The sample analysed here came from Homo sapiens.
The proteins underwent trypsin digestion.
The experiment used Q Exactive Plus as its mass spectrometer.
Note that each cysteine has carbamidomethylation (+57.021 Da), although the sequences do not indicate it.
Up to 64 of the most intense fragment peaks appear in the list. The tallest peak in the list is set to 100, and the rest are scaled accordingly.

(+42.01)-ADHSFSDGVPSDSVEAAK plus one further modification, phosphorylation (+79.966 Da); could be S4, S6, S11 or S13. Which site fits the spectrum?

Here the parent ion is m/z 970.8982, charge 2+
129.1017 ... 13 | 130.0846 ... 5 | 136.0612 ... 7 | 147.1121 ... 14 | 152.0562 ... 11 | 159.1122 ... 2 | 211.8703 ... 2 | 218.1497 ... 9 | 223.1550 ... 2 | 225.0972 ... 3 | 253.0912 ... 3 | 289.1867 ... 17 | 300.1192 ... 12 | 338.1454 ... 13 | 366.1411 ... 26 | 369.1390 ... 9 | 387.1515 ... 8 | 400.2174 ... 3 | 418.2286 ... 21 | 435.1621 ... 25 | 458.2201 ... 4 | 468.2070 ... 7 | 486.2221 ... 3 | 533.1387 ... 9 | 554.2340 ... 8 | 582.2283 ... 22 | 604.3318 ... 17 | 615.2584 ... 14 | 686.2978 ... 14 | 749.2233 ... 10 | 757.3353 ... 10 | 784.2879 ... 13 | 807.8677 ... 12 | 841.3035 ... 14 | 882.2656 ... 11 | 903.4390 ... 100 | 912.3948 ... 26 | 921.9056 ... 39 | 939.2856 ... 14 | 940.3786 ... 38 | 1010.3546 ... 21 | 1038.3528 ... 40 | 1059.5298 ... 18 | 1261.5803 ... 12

Fits S4, not S6: b4 at 533.1387 and y13 at 1261.5803. The observation of y9 at 903.4390, b9 at 1038.3528 and y11 at 1059.5298 is consistent with S4 and inconsistent with S11. y9 at 903.4390, b9 at 1038.3528 and y11 at 1059.5298 will fit S4 but will not fit S13. Localized to S4: (+42.01)-ADHS(+79.97)FSDGVPSDSVEAAK.

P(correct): 0.99
Annotation: 129.1017 = y1-H2O, 130.0846 = y1-NH3, 147.1121 = y1, 218.1497 = y2, 225.0972 = internal DH-CO, 253.0912 = internal DH, 289.1867 = y3, 300.1192 = internal PSD, 338.1454 = a3, 366.1411 = b3, 387.1515 = internal PSDS, 400.2174 = y4-H2O, 418.2286 = y4, 435.1621 = b4-H3PO4, 486.2221 = internal PSDSV, 533.1387 = b4, 582.2283 = b5-H3PO4, 604.3318 = y6, 615.2584 = internal PSDSVE, 749.2233 = b6-H2O, 784.2879 = b7-H3PO4, 807.8677 = y16-H3PO4++, 841.3035 = b8-H3PO4, 882.2656 = b7, 903.4390 = y9, 921.9056 = prec-H3PO4++, 939.2856 = b8, 940.3786 = b9-H3PO4, 1010.3546 = a9, 1038.3528 = b9, 1059.5298 = y11, 1261.5803 = y13